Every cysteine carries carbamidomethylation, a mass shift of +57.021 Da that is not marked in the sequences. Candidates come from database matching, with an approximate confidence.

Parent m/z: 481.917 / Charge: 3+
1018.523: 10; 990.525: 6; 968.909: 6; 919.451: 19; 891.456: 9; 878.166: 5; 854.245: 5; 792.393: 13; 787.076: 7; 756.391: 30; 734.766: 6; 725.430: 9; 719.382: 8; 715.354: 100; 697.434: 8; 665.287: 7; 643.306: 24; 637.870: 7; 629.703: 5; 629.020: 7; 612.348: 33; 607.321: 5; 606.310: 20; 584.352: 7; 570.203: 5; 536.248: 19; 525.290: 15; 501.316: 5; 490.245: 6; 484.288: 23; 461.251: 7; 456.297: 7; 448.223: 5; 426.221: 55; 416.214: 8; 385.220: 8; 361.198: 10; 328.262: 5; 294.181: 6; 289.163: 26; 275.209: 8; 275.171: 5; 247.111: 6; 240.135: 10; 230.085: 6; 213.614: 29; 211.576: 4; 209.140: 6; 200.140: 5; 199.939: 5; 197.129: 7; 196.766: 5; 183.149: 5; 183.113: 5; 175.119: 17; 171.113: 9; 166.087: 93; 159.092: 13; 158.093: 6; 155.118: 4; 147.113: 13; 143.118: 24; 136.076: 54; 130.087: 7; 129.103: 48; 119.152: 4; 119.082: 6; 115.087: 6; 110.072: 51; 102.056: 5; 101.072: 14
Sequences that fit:
  EIRDELYVHGGR	0.99
Molecular formula: C62H98N20O20 | Protein: E3 UFM1-protein ligase 1 (ufl1, A0A8C4GM53) | Protein positions: 65-76
Ion assignments:
175.119	y_1
289.163	y_3
426.221	y_4
213.614	y_4++
525.290	y_5
643.306	b_5
756.391	b_6
919.451	b_7
1018.523	b_8
158.093	y_1-NH3
102.056	a_1
891.456	a_7
990.525	a_8
385.220	int(IRD)
110.072	immonium H
136.076	immonium Y

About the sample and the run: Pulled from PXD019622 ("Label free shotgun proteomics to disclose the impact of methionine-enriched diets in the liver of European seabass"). Sample organism: Dicentrarchus labrax. Sample conditions: material: liver; time: 85 days of feeding. The proteins had been digested by trypsin. Run on Q Exactive.